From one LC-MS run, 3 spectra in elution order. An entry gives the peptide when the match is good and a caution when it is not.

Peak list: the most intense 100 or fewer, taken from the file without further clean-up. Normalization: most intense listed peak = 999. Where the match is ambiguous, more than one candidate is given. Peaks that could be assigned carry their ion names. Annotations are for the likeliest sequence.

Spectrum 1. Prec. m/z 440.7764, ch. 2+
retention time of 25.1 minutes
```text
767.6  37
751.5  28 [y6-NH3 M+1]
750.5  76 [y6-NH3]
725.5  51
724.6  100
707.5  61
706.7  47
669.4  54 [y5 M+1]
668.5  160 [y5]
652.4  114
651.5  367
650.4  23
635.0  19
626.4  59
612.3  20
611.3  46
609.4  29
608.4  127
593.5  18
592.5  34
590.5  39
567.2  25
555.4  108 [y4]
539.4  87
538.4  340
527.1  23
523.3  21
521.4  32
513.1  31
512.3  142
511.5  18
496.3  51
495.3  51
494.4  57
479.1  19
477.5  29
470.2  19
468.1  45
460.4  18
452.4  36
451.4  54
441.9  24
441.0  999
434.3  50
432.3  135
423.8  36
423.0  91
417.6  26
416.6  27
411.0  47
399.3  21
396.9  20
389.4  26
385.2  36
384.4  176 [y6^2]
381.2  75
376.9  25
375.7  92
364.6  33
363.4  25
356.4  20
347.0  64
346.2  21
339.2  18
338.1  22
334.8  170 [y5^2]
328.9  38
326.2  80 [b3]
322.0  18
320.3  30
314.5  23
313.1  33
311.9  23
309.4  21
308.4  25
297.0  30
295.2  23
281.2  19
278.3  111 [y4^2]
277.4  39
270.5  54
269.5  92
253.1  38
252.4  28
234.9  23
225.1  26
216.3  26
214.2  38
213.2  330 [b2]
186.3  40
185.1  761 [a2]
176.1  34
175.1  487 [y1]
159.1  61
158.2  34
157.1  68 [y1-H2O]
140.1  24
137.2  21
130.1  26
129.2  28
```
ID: LVLSHRR
How sure: about even
Other candidates: none in contention

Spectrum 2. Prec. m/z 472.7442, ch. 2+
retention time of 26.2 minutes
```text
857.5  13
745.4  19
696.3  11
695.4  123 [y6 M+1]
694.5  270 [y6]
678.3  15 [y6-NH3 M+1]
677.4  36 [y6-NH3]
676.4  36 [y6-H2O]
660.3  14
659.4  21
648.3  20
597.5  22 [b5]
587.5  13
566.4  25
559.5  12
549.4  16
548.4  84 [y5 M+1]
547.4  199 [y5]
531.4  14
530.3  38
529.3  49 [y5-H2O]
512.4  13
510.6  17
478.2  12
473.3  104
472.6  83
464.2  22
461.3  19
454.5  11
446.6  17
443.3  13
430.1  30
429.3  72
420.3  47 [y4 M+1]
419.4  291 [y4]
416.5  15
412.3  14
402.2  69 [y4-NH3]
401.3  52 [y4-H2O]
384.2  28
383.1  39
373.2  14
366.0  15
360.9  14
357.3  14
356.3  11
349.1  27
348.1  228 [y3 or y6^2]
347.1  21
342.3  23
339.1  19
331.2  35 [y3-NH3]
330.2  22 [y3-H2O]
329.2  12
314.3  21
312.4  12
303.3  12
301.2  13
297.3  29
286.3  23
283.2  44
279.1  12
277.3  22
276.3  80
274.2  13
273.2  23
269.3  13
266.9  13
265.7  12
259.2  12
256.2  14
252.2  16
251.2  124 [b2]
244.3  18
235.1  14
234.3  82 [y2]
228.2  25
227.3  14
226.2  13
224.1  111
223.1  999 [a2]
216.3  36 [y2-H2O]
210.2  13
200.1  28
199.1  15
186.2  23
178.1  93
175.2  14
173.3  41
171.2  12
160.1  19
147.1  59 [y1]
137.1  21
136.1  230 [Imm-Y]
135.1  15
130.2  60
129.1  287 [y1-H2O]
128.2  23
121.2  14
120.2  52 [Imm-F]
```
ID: SYFKANSK
How sure: almost certain
Other candidates: none in contention
Bond coverage: 6 of 7

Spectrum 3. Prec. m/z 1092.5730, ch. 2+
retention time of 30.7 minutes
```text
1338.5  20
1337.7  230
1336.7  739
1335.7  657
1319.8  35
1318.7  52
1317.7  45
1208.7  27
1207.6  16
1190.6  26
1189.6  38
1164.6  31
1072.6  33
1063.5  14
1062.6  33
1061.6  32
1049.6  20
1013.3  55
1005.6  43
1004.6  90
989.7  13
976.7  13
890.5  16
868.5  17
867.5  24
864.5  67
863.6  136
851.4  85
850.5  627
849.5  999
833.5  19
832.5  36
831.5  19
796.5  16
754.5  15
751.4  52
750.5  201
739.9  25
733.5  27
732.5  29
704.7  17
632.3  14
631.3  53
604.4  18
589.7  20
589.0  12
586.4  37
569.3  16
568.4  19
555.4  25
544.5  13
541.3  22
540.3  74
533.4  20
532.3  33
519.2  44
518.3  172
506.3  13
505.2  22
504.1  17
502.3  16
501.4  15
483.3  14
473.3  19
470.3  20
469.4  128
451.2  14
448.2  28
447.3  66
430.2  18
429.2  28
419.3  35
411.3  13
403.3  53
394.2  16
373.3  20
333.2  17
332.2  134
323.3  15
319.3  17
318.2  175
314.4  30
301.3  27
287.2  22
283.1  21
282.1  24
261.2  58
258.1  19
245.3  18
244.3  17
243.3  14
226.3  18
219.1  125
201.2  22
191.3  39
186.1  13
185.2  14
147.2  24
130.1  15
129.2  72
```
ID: no peptide assigned

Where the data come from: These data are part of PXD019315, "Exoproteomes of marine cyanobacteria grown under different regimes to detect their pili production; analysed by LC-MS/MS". The origin of the sample is Synechococcus sp. The study asks whether a type IV pilus helps marine picocyanobacteria stay suspended in the water column. Exoproteomes and cellular proteomes of wild-type Synechococcus sp. WH7803 were compared with a pili deletion mutant grown in ASW medium under optimal conditions. Conditions of this sample: strain: WH7803; genotype: wild type; medium: ASW medium. The digesting enzyme was trypsin. The spectra come from Orbitrap Fusion, and fragmentation was by HCD. Expect fragment mass errors of up to 0.5 m/z.